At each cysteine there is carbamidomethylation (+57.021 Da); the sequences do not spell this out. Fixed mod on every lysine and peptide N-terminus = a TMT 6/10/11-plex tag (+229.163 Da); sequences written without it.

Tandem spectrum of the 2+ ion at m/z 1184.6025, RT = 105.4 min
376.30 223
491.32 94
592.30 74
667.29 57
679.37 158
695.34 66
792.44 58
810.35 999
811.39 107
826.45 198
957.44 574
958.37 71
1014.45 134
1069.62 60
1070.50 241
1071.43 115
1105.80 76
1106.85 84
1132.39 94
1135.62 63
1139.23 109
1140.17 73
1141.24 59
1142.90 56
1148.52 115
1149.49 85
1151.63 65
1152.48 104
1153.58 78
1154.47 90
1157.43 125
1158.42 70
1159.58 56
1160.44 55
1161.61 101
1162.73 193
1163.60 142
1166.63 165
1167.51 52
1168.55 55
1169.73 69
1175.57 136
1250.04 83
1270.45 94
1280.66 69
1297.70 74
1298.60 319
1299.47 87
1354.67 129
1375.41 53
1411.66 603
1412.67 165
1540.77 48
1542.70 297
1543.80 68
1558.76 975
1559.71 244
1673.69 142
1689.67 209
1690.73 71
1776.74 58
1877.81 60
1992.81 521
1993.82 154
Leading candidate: TCGFDFGGNIIMFSTDK
Assignment confidence: 0.99
Modifications: only the fixed ones
Error: +11.0 ppm
Explained intensity: 74%
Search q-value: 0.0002
Protein: Eukaryotic translation initiation factor 3 subunit I (EIF3I, Q13347)
Organism: Homo sapiens
Neutral mass: 2367.190 Da
Residues the ladder does not order: T1-F4, N9-I10, I11-M12
Annotation: y1 376.30; y2 491.32; y3 592.30; y4 679.37; y5 826.45; y7 1070.50; y9 1297.70; y10 1354.67; y11 1411.66; y12 1558.76; y13 1673.69; b4 695.34; b5 810.35; b7 1014.45; b10 1298.60; b12 1542.70; b13 1689.67; b14 1776.74; b16 1992.81; y8-NH3 1166.63; y12-H2O 1540.77; b5-H2O 792.44; b9-NH3 1168.55; a4 667.29; y6 or b6 957.44; precursor-H2O++ 1175.57; b5 iso1 811.39; b10 iso1 1299.47; y11 iso1 1412.67; b12 iso1 1543.80; y12 iso1 1559.71; b13 iso1 1690.73; b16 iso1 1993.82

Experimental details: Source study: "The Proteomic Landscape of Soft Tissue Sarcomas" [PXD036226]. Taxonomy: Homo sapiens. Recorded for this sample: material: formalin-fixed paraffin-embedded tumour tissue; clinical group: soft tissue sarcoma; mixed: 10 sarcoma patient samples plus pooled reference; fraction: high-pH fraction 05. The peptides result from digestion with trypsin. Instrument: Orbitrap Fusion Lumos, CID. The fragment scans are low resolution (about ±0.5 m/z).